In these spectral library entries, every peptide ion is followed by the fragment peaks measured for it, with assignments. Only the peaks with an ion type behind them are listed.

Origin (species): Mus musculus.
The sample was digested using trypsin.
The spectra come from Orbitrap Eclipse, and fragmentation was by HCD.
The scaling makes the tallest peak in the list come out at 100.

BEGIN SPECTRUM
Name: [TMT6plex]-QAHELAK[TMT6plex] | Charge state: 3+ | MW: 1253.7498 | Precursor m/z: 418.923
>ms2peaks
- [110.071, 100] [immonium H]
- [181.108, 3] [internal AH-CO]
- [209.103, 2] [internal AH]
- [230.170, 56] [whole tag]
- [239.114, 2] [internal HE-CO]
- [249.098, 2] [internal HE-H2O]
- [267.109, 3] [internal HE]
- [283.666, 10] [b3 2+]
- [330.234, 20] [a1]
- [348.187, 3] [b4 2+]
- [358.228, 66] [b1]
- [376.275, 32] [y1]
- [401.271, 20] [a2]
- [429.265, 62] [b2]
- [447.312, 26] [y2]
- [538.329, 7] [a3]
- [560.396, 8] [y3]
- [566.324, 8] [b3]
- [689.439, 3] [y4]
- [695.365, 2] [b4]
END SPECTRUM
How sure: 0.99

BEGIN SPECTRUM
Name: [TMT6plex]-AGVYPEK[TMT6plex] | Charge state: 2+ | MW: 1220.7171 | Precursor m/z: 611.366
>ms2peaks
- [136.076, 44] [immonium Y]
- [230.170, 100] [whole tag]
- [273.212, 12] [a1]
- [301.207, 14] [b1]
- [330.234, 4] [a2]
- [358.228, 33] [b2]
- [376.275, 50] [y1]
- [429.302, 28] [a3]
- [457.297, 30] [b3]
- [505.317, 5] [y2]
- [592.365, 8] [a4]
- [602.370, 35] [y3]
- [620.359, 15] [b4]
- [765.433, 10] [y4]
- [921.522, 3] [y6]
END SPECTRUM
How sure: 0.99

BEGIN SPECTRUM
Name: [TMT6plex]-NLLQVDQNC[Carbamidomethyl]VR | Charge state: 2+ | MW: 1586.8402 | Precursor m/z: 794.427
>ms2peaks
- [133.043, 3] [immonium C(cam)]
- [158.092, 4] [y1-NH3]
- [175.119, 16] [y1]
- [230.170, 100] [whole tag]
- [257.161, 3] [y2-NH3]
- [274.187, 3] [y2]
- [316.218, 9] [a1]
- [343.161, 2] [internal QVD]
- [344.213, 29] [b1]
- [429.302, 11] [a2]
- [434.218, 2] [y3]
- [457.297, 18] [b2]
- [531.234, 2] [y4-NH3]
- [570.380, 13] [b3]
- [659.293, 3] [y5-NH3]
- [676.318, 18] [y5]
- [698.438, 10] [b4]
- [797.507, 2] [b5]
- [912.533, 4] [b6]
- [1018.468, 2] [y8]
- [1019.472, 3] [y8 13C]
END SPECTRUM
How sure: 0.99